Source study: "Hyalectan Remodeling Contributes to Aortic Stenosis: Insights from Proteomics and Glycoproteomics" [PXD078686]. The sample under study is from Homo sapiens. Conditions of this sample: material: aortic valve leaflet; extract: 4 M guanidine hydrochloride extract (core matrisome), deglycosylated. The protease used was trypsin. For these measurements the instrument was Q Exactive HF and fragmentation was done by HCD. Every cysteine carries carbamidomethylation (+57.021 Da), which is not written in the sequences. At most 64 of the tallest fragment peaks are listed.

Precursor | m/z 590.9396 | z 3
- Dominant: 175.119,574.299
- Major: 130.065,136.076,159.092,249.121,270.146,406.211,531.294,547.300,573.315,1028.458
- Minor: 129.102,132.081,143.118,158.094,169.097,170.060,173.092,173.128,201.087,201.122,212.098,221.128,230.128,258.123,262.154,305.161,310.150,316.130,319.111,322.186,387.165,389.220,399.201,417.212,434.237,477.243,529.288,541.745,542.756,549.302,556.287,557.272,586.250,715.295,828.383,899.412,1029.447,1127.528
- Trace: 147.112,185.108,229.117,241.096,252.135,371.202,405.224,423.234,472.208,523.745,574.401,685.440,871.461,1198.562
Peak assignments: y1 = 175.119, y3 = 472.208, y4 = 586.250, y5 = 715.295, y6 = 828.383, y7 = 899.412, y8 = 1028.458, y9 = 1127.528, y10 = 1198.562, b2 = 258.123, y1-NH3 = 158.094, a2 = 230.128, internal AWE = 387.165, imm W = 159.092
ID: WAWEAVEALENHCR (prob. 99%)
Modifications: only the fixed ones; Mass error: +1.5 ppm; Explained intensity: 28%; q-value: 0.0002; Source protein: Mannosyl-oligosaccharide 1,2-alpha-mannosidase IA (MAN1A1, P33908); Location: 567-580; Taxon: Homo sapiens; Neutral mass: 1769.797 Da